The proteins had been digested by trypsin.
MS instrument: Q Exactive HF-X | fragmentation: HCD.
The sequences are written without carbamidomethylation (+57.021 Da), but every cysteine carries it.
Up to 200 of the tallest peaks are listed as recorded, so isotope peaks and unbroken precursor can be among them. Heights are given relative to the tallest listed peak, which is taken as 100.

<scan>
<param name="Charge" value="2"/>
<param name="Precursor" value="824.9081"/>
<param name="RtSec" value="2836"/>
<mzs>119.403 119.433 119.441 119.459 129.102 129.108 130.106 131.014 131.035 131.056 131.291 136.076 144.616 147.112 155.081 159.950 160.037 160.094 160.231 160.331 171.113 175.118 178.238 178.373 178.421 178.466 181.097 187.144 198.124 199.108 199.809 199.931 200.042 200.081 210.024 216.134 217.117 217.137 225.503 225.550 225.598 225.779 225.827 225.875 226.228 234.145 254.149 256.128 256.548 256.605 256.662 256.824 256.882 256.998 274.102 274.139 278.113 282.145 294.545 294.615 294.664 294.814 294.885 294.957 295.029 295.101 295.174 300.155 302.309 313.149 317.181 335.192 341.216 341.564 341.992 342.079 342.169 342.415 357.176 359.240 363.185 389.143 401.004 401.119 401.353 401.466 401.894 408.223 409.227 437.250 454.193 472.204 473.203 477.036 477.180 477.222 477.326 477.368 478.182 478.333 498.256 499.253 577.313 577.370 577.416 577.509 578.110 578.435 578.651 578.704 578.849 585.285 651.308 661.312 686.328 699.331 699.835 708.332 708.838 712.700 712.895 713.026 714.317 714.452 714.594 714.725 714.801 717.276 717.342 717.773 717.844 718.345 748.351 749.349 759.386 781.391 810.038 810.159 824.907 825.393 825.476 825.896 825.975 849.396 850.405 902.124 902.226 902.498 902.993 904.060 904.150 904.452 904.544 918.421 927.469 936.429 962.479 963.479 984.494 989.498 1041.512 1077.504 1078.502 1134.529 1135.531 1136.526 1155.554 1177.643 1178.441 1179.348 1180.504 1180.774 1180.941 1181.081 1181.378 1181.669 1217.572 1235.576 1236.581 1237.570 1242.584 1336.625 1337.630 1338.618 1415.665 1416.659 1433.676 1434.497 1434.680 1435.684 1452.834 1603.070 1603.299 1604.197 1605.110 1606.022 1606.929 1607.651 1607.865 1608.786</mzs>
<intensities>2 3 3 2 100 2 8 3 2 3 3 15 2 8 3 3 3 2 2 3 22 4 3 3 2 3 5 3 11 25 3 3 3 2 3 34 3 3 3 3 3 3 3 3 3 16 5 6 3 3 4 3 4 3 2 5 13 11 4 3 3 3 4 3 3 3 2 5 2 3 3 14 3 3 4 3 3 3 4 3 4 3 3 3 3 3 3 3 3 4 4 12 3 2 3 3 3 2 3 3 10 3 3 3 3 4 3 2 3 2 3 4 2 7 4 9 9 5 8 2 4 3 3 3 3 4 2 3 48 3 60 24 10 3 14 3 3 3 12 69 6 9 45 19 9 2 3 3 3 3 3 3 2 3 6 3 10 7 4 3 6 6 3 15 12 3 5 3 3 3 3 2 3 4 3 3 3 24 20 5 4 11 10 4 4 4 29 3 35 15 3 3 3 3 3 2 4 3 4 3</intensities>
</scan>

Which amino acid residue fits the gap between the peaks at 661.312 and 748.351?
gap=87.039; residue=serine (S); residue mass=87.032

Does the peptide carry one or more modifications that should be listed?
The answer is no.

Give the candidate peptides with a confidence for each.
SKPTTGDITSYYTSK
How sure: high, 99%

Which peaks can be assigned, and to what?
129.102 -> y1-H2O+ | 717.844 -> y13++ M+1 | 717.342 -> y13++ | 1434.680 -> y13+ M+1 | 216.134 -> b2+ | 1433.676 -> y13+ | 199.108 -> b2-NH3+ | 1235.576 -> y11+ | 718.345 -> y13++ M+2 | 1236.581 -> y11+ M+1 | 849.396 -> y7+ | 234.145 -> y2+ | 1134.529 -> y10+ | 136.076 -> Y immonium | 1435.684 -> y13+ M+2 | 335.192 -> y3+ | 1135.531 -> y10+ M+1 | 472.204 -> int PTTGD | 824.907 -> p++ | 198.124 -> b2-H2O+ | 1336.625 -> y12+ | 282.145 -> int PTT-H2O | 1337.630 -> y12+ M+1 | 498.256 -> y4+ | 748.351 -> y6+ | 962.479 -> y8+ | 699.835 -> b13-H2O++ M+1 | 699.331 -> b13-H2O++ | 850.405 -> y7+ M+1 | 708.838 -> b13++ M+1 | 147.112 -> y1+ | 130.106 -> y1-H2O+ M+1 | 963.479 -> y8+ M+1 | 661.312 -> y5+ | 1077.504 -> y9+ | 300.155 -> int PTT | 708.332 -> b13++ | 585.285 -> int PTTGDI | 1415.665 -> b13+ | 357.176 -> int PTTG | 1416.659 -> b13+ M+1 | 217.137 -> b2+ M+1 | 749.349 -> y6+ M+1 | 1217.572 -> y11-H2O+ | 217.117 -> y2-NH3+ | 473.203 -> int PTTGD M+1 | 317.181 -> y3-H2O+ | 781.391 -> y14++ | 1136.526 -> y10+ M+2 | 1078.502 -> y9+ M+1 | 295.174 -> b3-H2O+ | 274.102 -> int TGD